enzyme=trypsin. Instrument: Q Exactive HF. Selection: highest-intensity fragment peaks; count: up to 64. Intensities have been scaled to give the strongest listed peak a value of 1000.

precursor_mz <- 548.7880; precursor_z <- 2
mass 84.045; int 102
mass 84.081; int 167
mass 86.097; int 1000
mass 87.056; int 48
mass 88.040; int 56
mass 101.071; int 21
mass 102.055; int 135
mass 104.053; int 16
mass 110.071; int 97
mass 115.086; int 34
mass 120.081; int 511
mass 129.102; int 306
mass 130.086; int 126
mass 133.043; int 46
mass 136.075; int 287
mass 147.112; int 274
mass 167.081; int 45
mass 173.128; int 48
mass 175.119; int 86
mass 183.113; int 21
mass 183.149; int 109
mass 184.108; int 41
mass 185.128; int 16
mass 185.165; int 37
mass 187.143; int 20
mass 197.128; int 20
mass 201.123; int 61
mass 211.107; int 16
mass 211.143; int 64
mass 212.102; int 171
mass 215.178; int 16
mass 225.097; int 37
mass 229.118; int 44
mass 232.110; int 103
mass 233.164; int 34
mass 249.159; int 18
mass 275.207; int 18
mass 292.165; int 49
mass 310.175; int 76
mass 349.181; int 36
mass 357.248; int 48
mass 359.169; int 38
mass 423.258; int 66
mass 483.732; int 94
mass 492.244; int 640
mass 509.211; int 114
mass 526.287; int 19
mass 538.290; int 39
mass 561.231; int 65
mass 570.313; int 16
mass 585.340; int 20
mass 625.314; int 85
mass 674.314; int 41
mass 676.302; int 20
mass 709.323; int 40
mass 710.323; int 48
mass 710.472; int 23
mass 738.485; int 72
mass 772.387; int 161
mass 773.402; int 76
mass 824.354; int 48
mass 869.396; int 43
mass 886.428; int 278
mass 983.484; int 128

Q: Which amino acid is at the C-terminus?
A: Lysine, symbol K.

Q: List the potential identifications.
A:
* IPNFSDLYK (99%)

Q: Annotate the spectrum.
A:
mz,ion
84.081,immonium K-NH3
86.097,immonium L/I
87.056,immonium N
88.040,immonium D
120.081,immonium F
129.102,y_1-H2O
130.086,y_1-NH3
136.075,immonium Y
147.112,y_1
183.149,a_2
184.108,int. PN-CO
201.123,int. DL-CO
211.143,b_2
212.102,int. PN
229.118,int. DL
292.165,y_2-H2O
310.175,y_2
359.169,int. PNF
423.258,y_3
483.732,y_8-NH3++
492.244,y_8++
538.290,y_4
561.231,int. PNFSD
625.314,y_5
674.314,b_6
772.387,y_6
869.396,y_7-NH3
886.428,y_7
983.484,y_8

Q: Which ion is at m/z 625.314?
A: Ion y_5 is the peak at m/z 625.314: the last 5 residues (SDLYK), charge 1+.